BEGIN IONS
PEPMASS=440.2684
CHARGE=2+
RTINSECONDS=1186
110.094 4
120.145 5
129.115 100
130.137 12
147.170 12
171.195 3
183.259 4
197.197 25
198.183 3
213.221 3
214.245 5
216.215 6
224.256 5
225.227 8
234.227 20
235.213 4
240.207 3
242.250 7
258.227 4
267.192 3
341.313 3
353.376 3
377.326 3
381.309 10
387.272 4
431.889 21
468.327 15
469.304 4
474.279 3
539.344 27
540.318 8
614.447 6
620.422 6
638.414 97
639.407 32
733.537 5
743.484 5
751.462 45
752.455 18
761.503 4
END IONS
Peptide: KIVASFSK (confidence 60%) or other (confidence 40%)
Fragment matches: no assignments

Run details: The sample: run type: standard. The technique used to fragment the peptides was HCD. No biological sample was used; the peptides were synthesised.